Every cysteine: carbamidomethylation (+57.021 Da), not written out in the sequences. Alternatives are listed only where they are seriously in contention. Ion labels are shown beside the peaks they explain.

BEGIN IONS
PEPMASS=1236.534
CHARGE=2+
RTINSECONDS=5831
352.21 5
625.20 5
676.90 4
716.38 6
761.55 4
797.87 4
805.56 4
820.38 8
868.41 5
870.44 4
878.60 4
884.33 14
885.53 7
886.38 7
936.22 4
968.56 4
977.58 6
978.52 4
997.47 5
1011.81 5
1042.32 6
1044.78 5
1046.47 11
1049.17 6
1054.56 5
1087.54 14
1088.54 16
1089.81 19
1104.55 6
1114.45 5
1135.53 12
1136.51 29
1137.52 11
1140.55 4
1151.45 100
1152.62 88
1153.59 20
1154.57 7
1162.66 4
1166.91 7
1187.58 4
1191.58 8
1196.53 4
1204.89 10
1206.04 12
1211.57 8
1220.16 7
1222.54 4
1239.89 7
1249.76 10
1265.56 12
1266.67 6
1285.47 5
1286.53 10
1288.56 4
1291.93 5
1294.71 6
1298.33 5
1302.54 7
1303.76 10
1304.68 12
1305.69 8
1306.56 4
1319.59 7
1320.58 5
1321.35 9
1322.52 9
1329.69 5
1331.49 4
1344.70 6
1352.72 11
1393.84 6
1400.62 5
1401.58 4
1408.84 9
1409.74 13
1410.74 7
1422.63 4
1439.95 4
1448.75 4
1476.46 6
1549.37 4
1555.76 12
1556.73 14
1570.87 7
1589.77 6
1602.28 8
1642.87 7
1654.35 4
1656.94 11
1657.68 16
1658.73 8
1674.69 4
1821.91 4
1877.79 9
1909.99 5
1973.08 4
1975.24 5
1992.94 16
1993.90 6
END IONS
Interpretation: no peptide assigned
Observed mass: 2471.053 Da

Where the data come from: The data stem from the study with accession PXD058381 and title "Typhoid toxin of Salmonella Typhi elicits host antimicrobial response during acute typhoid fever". Organism: Homo sapiens. Recorded for this sample: material: blood plasma, immunodepleted of 14 abundant proteins. For digestion, trypsin was used. The measurements used LTQ Orbitrap Elite as the mass spectrometer and CID for fragmentation. Low-resolution MS/MS; allow 0.5 m/z on fragment masses.